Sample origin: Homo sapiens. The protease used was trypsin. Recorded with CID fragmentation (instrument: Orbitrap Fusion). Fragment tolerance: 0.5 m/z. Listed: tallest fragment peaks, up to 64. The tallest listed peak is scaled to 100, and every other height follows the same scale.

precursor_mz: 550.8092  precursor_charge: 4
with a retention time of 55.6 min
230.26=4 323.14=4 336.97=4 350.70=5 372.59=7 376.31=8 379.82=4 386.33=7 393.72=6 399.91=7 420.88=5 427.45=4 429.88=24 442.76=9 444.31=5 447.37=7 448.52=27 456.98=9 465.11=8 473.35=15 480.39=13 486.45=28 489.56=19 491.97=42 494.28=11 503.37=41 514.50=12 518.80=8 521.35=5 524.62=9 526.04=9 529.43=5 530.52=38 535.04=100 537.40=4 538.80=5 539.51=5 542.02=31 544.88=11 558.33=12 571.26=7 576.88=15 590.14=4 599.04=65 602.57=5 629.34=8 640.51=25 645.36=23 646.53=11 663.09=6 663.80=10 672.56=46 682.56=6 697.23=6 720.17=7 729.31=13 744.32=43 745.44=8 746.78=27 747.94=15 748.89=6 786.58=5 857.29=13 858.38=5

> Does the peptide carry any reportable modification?
Yes. To report: a TMT 6/10/11-plex tag on the N-terminus, oxidation on M7 and a TMT 6/10/11-plex tag on K15.

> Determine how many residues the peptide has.
15 residues in total.

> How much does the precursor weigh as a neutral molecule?
It is 2199.208 Da, since (m/z − 1.00728) × 4 gives that value.

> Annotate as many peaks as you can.
376.31 [y1 +K[TMT6plex]], 473.35 [y2 +P], 491.97 [y6 2+], 599.04 [y8 2+ +TL], 672.56 [y9 2+ +M[Oxidation]], 729.31 [y10 2+ +L], 486.45 [y10 3+], 786.58 [y11 2+ +D], 444.31 [b2 +[TMT6plex]-TL], 558.33 [b3 +N], 629.34 [b4 +A], 744.32 [b5 +D], 857.29 [b6 +L], 576.88 [b13 3+], 530.52 [a3], 448.52 [y5 2+ or y9 3+], 745.44 [b5 isotope], 858.38 [b6 isotope]

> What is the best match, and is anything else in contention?
[TMT6plex]-TLNADLM[Oxidation]TLSHREPK[TMT6plex]
Probability correct: 99%

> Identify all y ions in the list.
y1, y2, y6, y8, y9, y10 and y11.

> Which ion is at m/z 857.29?
The ion at m/z 857.29 is b6, corresponding to the first 6 residues (TLNADL), charge 1+.

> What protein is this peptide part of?
Laminin subunit alpha-1 (LAMA1, P25391), residues 233 to 247.

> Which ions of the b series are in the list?
b2, b3, b4, b5, b6 and b13.